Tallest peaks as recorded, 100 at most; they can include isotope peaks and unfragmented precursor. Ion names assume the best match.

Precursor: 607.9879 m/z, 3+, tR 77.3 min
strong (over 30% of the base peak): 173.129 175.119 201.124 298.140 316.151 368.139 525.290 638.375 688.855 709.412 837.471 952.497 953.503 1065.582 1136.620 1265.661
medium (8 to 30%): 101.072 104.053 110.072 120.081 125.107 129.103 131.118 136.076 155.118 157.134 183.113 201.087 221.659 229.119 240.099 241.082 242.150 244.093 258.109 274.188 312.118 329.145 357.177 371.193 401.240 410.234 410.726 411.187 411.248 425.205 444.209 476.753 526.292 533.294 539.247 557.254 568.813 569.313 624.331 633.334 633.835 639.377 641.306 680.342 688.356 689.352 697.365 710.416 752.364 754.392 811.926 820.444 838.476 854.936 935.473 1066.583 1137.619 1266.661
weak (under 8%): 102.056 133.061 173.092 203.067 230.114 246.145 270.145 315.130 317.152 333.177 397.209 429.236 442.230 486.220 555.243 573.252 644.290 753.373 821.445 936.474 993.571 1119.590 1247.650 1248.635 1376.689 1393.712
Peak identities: 175.119 -> y1, 274.188 -> y2, 1136.620 -> y10, 568.813 -> y10++, 229.119 -> b2, 1119.590 -> y10-NH3, 201.124 -> a2, 102.056 -> imm(E), 104.053 -> imm(M), 136.076 -> imm(Y), 569.313 -> y10++ isotope, 1137.619 -> y10 isotope
ID: VETIGDAYM[Oxidation]VVSGLPVR
Probability correct: 50%

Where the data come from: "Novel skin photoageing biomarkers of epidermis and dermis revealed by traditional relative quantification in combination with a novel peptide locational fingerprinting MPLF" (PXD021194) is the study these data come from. The sample comes from Homo sapiens. The proteins were cleaved with trypsin. Measurements were performed with Q Exactive as the instrument.